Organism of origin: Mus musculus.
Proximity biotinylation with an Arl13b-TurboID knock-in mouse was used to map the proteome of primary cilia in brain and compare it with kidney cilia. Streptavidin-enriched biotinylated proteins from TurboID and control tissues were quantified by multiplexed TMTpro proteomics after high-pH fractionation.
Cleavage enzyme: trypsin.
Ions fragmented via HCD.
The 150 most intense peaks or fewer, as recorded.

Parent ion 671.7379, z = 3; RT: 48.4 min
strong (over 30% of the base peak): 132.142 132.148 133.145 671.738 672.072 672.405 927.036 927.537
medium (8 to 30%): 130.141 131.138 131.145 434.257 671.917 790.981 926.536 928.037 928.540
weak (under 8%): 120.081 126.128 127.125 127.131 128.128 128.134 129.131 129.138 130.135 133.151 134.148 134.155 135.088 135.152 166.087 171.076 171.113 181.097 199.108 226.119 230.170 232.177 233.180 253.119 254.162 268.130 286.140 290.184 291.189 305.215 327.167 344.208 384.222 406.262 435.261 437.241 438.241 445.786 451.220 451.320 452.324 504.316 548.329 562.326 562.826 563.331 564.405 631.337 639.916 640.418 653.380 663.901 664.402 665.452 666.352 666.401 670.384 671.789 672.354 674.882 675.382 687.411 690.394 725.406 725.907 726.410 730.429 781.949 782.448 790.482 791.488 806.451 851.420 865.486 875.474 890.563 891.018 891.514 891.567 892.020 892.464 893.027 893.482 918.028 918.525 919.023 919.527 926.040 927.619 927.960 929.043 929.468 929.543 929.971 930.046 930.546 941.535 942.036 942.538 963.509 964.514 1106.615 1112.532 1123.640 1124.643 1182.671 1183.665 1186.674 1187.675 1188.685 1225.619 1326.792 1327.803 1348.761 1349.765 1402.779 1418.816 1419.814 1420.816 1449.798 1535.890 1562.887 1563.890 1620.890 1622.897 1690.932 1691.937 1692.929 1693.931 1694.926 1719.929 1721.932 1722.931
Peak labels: {"451.320": "y1 +K(tmtpro)", "564.405": "y2 +I", "665.452": "y3 +T", "890.563": "y5 +PQ", "445.786": "y5^2+", "1326.792": "y9", "663.901": "y9^2+", "790.482": "y11^2+ +PR", "434.257": "b1 +(tmtpro)-E", "687.411": "b3 +PR", "344.208": "b3^2+", "1123.640": "b7", "562.326": "b7^2+", "1348.761": "b9 +PQ", "674.882": "b9^2+", "1449.798": "b10 +T", "725.406": "b10^2+", "1562.887": "b11 +I", "781.949": "b11^2+", "384.222": "b4-17^2+", "1106.615": "b7-17", "406.262": "a1", "671.738": "prec^3+", "327.167": "int. PQT", "437.241": "int. PPLE", "690.394": "int. PRPPLE", "305.215": "tag ion", "126.128": "tag reporter", "127.125": "tag reporter", "127.131": "tag reporter", "128.128": "tag reporter", "128.134": "tag reporter", "129.131": "tag reporter", "129.138": "tag reporter", "130.135": "tag reporter", "130.141": "tag reporter", "131.138": "tag reporter", "131.145": "tag reporter", "132.142": "tag reporter", "132.148": "tag reporter", "133.145": "tag reporter", "133.151": "tag reporter", "134.148": "tag reporter", "134.155": "tag reporter", "135.152": "tag reporter", "435.261": "b1 M+1", "452.324": "y1 M+1", "562.826": "b7^2+ M+1", "563.331": "b7^2+ M+2", "664.402": "y9^2+ M+1", "672.072": "prec^3+ M+1", "672.405": "prec^3+ M+2", "675.382": "b9^2+ M+1", "725.907": "b10^2+ M+1", "726.410": "b10^2+ M+2", "782.448": "b11^2+ M+1", "790.981": "y11^2+ M+1", "791.488": "y11^2+ M+2", "891.567": "y5 M+1", "1124.643": "b7 M+1", "1327.803": "y9 M+1", "1349.765": "b9 M+1", "1563.890": "b11 M+1"}
Candidate peptides:
* (tmtpro)-EPRPPLEPQTIK(tmtpro) (prob. 99%)
Chemical formula: C79[13C]14H155N19[15N]4O25
Bond coverage: 6 of 11
Source protein: Stalled ribosome sensor GCN1 (Gcn1, E9PVA8)
Protein's organism: Mus musculus